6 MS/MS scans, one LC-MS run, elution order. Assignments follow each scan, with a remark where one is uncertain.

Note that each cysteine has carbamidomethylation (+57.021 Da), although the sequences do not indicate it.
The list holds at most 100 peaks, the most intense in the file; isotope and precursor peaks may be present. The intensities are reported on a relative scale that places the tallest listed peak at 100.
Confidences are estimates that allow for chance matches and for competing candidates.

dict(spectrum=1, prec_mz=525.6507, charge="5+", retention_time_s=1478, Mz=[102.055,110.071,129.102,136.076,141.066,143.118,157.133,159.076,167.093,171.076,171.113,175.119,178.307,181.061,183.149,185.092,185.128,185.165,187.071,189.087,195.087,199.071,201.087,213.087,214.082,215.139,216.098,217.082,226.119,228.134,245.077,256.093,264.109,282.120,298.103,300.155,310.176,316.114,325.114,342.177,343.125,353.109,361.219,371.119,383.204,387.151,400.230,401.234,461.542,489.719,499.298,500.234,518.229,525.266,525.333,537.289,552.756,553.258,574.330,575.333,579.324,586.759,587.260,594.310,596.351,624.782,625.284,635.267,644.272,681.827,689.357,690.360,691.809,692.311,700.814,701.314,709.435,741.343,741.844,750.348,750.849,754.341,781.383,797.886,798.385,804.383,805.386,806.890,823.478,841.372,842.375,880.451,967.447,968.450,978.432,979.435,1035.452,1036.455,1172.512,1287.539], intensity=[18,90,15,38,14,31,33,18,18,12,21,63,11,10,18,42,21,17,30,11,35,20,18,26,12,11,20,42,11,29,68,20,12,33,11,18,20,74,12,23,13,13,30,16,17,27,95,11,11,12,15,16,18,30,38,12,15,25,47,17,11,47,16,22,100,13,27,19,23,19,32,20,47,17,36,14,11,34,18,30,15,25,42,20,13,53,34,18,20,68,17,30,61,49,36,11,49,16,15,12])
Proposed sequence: unassigned

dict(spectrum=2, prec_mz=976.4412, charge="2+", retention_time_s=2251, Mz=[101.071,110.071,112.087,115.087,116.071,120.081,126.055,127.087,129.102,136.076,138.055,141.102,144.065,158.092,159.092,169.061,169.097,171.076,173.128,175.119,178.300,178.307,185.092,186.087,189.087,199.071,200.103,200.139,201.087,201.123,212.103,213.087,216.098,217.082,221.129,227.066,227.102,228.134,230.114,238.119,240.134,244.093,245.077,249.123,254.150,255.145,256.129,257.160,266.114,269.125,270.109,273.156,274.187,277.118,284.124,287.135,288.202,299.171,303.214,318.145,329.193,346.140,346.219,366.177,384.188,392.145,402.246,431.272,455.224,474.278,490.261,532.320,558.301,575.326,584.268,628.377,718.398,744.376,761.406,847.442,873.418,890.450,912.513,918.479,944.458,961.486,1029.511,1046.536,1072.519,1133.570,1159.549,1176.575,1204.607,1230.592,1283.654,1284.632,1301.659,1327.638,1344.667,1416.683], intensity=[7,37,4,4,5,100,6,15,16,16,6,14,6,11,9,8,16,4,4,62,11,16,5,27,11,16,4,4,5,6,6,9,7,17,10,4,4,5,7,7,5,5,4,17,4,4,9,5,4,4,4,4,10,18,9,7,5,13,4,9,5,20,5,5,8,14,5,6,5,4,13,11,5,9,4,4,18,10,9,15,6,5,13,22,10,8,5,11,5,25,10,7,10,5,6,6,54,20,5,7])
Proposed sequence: unidentified

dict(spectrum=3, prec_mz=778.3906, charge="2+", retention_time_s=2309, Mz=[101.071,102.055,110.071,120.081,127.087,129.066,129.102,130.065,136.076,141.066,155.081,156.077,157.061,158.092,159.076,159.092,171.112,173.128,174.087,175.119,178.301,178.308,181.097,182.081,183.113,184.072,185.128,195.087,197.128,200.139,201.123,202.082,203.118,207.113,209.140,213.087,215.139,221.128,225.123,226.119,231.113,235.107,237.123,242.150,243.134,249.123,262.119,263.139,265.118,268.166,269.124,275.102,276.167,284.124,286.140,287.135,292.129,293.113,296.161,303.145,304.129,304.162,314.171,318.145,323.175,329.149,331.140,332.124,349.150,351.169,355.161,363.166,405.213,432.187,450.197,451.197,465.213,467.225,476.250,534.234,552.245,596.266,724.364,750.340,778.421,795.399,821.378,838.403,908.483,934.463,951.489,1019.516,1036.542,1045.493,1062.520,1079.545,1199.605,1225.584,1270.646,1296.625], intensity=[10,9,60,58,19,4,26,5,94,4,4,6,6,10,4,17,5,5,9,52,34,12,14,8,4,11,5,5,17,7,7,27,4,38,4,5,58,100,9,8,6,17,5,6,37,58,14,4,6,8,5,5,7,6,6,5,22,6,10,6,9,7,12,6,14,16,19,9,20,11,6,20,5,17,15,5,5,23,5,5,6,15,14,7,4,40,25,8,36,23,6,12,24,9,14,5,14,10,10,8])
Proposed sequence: ELAYQIAK[+43.0058]EYER
Match confidence: 0.35
Alternatives: other, probability 0.65
Fragment ions: 175.119 is y(1), 304.162 is y(2), 467.225 is y(3), 596.266 is y(4), 838.403 is y(6), 951.489 is y(7), 476.250 is y(7)(2+), 1079.545 is y(8), 243.134 is b(2), 314.171 is b(3), 158.092 is y(1)-17, 287.135 is y(2)-17, 450.197 is y(3)-17, 750.340 is y(5)-17, 821.378 is y(6)-17, 934.463 is y(7)-17, 1062.520 is y(8)-17, 1225.584 is y(9)-17, 1296.625 is y(10)-17, 225.123 is b(2)-18, 296.161 is b(3)-18, 102.055 is a(1), 215.139 is a(2), 363.166 is int(AYQ), 405.213 is int(YQI), 101.071 is imm Q, 136.076 is imm Y, 451.197 is y(3)-17 13C

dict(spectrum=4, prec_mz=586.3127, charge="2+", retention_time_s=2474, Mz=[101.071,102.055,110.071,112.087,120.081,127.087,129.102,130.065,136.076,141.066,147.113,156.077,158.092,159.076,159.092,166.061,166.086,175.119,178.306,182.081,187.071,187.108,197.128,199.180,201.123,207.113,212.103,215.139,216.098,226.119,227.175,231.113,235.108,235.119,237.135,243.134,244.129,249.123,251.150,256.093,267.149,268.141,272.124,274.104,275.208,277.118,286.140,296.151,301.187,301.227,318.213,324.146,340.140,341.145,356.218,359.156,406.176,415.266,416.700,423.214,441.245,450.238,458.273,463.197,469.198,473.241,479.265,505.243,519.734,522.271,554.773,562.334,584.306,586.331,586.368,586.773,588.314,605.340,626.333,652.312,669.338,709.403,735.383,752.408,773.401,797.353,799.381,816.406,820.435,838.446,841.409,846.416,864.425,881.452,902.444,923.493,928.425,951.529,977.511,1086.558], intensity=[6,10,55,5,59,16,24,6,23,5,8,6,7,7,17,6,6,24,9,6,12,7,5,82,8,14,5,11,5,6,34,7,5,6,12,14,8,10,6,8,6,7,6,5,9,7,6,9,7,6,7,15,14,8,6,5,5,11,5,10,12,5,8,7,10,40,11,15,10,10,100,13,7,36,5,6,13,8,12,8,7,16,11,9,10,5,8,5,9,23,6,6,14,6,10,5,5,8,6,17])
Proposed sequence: ILEFFGM[+15.9949]K[+43.0058]K
Match confidence: 0.75
Alternatives: other, probability 0.25
Fragment ions: 147.113 is y(1), 318.213 is y(2), 522.271 is y(4), 669.338 is y(5), 816.406 is y(6), 227.175 is b(2), 356.218 is b(3), 129.102 is y(1)-18, 301.187 is y(2)-17, 458.273 is y(4)-64, 505.243 is y(4)-17, 605.340 is y(5)-64, 652.312 is y(5)-17, 752.408 is y(6)-64, 799.381 is y(6)-17, 881.452 is y(7)-64, 928.425 is y(7)-17, 199.180 is a(2), 102.055 is imm E, 120.081 is imm F

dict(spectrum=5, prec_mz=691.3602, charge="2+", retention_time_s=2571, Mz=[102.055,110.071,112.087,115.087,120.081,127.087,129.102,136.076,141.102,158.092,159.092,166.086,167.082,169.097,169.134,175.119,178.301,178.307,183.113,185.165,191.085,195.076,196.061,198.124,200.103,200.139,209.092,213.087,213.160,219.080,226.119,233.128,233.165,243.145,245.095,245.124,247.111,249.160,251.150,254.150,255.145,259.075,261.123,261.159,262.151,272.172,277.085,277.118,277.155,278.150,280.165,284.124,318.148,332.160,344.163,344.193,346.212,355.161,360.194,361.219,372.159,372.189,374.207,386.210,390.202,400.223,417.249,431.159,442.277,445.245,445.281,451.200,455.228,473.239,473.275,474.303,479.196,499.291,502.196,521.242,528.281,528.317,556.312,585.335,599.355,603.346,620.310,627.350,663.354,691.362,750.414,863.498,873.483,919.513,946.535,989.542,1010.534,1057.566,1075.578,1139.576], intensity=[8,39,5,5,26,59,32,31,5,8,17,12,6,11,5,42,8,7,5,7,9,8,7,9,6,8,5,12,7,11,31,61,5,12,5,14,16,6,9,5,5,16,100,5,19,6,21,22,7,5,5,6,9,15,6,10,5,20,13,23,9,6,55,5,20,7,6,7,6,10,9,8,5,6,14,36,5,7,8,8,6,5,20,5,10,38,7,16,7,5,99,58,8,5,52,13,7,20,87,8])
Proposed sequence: AK[+43.0058]EM[+15.9949]IFEIVSR
Match confidence: 0.65
Alternatives: [+43.0058]-AKEM[+15.9949]IFEIVSR, probability 0.25
The site of the modification is ambiguous.
Fragment ions (top candidate): 175.119 is y(1), 262.151 is y(2), 361.219 is y(3), 474.303 is y(4), 603.346 is y(5), 750.414 is y(6), 863.498 is y(7), 1010.534 is y(8), 1139.576 is y(9), 243.145 is b(2), 372.189 is b(3), 158.092 is y(1)-17, 245.124 is y(2)-17, 585.335 is y(5)-18, 946.535 is y(8)-64, 1075.578 is y(9)-64, 226.119 is b(2)-17, 355.161 is b(3)-17, 455.228 is b(4)-64, 502.196 is b(4)-17, 344.193 is a(3), 691.362 is precursor(2+), 390.202 is int(IFE), 102.055 is imm E, 112.087 is imm R-17, 120.081 is imm F

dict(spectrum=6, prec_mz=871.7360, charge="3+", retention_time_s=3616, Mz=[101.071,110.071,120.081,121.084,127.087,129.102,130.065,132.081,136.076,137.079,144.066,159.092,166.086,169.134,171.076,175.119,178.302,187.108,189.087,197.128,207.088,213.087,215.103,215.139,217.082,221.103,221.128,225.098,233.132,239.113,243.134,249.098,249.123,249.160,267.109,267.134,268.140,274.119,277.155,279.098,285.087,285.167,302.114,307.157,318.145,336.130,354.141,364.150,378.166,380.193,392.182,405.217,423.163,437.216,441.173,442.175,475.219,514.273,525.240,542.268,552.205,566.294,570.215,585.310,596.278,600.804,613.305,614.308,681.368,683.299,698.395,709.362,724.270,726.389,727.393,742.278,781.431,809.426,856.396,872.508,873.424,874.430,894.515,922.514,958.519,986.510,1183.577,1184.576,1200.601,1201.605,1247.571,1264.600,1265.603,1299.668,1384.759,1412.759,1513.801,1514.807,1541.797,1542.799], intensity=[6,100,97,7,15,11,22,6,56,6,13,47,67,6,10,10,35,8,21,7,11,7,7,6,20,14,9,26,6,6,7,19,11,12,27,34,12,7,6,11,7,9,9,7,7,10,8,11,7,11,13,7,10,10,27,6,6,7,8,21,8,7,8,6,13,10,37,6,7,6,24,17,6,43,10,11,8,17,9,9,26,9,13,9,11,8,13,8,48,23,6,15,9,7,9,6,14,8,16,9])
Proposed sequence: QRQEALM[+15.9949]LYDVLEHSTDWDTF
Match confidence: 0.90
Alternatives: n/a
Modifications: oxidation on M7
Fragment ions: 166.086 is y(1), 267.134 is y(2), 285.167 is b(2), 542.268 is b(4), 613.305 is b(5), 307.157 is b(5)(2+), 726.389 is b(6), 873.424 is b(7), 437.216 is b(7)(2+), 986.510 is b(8), 1264.600 is b(10), 249.123 is y(2)-18, 364.150 is y(3)-18, 525.240 is b(4)-17, 596.278 is b(5)-17, 709.362 is b(6)-17, 809.426 is b(7)-64, 856.396 is b(7)-17, 922.514 is b(8)-64, 1200.601 is b(10)-64, 1247.571 is b(10)-17, 1299.668 is b(11)-64, 1412.759 is b(12)-64, 1541.797 is b(13)-64, 101.071 is a(1), 514.273 is a(4), 585.310 is a(5), 698.395 is a(6), 958.519 is a(8), 171.076 is int(ST-18), 187.108 is int(DV-28), 189.087 is int(ST), 207.088 is int(HS-18), 215.103 is int(DV), 215.139 is int(LE-28), 217.082 is int(TD), 225.098 is int(HS), 239.113 is int(EH-28), 243.134 is int(LE), 249.098 is int(EH-18), 249.160 is int(LY-28), 267.109 is int(EH), 274.119 is int(DW-28), 277.155 is int(LY), 279.098 is int(YD), 302.114 is int(DW), 336.130 is int(EHS-18), 354.141 is int(EHS), 378.166 is int(YDV), 380.193 is int(LEH), 392.182 is int(LYD), 441.173 is int(HSTD), 110.071 is imm H, 120.081 is imm F, 136.076 is imm Y, 159.092 is imm W, 121.084 is imm F 13C, 137.079 is imm Y 13C, 268.140 is y(2) 13C, 442.175 is int(HSTD) 13C, 614.308 is b(5) 13C, 727.393 is b(6) 13C, 874.430 is b(7) 13C, 1201.605 is b(10)-64 13C, 1265.603 is b(10) 13C, 1542.799 is b(13)-64 13C

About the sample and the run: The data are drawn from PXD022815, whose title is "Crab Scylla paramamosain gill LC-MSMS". The sample originates from Scylla paramamosain. Label-free proteomics of mud crab gills to study responses to low (5 ppt) and high (33 ppt) salinity compared with 25 ppt control, after 6 hours and 10 days of exposure. Three individuals per group were sampled. Cleavage enzyme: trypsin. Instrument used: Orbitrap Fusion Lumos. Fragmentation used: HCD.